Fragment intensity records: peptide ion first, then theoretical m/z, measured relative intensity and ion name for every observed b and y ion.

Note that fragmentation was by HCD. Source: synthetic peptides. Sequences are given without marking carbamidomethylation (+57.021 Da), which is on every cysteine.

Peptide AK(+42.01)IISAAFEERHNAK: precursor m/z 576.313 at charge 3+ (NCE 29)
(743.394, 100.0) <y13^2>
(686.852, 80.0) <y12^2>
(242.150, 46.0) <b2>
(630.310, 37.0) <y11^2>
(355.234, 11.0) <b3>
(586.794, 9.0) <y10^2>
(1259.613, 6.0) <y11>
(1030.506, 5.0) <y8>
(147.113, 4.0) <y1>
(883.438, 4.0) <y7>
(332.193, 3.0) <y3>
(551.275, 3.0) <y9^2>
(625.353, 3.0) <y5>
(754.395, 3.0) <y6>
(828.447, 3.0) <y14^2>
(1101.544, 3.0) <y9>
(469.252, 1.0) <y4>
(515.757, 1.0) <y8^2>
(1172.581, 1.0) <y10>

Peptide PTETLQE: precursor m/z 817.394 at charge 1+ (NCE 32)
(429.198, 100.0) <b4>
(328.150, 51.0) <b3>
(199.108, 38.0) <b2>
(542.282, 31.0) <b5>
(276.119, 23.0) <y2>
(670.341, 17.0) <b6>
(389.203, 8.0) <y3>

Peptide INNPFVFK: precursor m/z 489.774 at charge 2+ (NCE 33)
(637.371, 100.0) <y5>
(865.457, 71.0) <y7>
(228.134, 63.0) <b2>
(751.414, 56.0) <y6>
(294.181, 44.0) <y2>
(393.250, 31.0) <y3>
(147.113, 19.0) <y1>
(540.318, 17.0) <y4>
(319.189, 9.0) <y5^2>

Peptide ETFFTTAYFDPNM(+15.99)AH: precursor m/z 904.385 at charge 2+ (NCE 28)
(585.245, 100.0) <y5>
(1010.404, 49.0) <y8>
(847.340, 36.0) <y7>
(700.272, 30.0) <y6>
(1081.441, 29.0) <y9>
(1182.488, 29.0) <y10>
(378.166, 26.0) <b3>
(1283.536, 23.0) <y11>
(231.098, 9.0) <b2>
(1430.604, 9.0) <y12>
(156.077, 7.0) <y1>
(525.234, 7.0) <b4>
(374.149, 5.0) <y3>
(227.114, 4.0) <y2>
(488.192, 4.0) <y4>
(626.282, 4.0) <b5>
(798.367, 4.0) <b7>
(727.330, 2.0) <b6>
(961.430, 2.0) <b8>
(1577.673, 1.0) <y13>

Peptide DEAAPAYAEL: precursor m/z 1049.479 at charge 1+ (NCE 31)
(663.335, 100.0) <y6>
(316.114, 72.0) <b3>
(387.151, 38.0) <b4>
(245.077, 33.0) <b2>
(718.304, 20.0) <b7>
(484.204, 18.0) <b5>
(734.372, 12.0) <y7>
(555.241, 11.0) <b6>
(261.145, 10.0) <y2>
(495.245, 10.0) <y4>
(789.341, 6.0) <b8>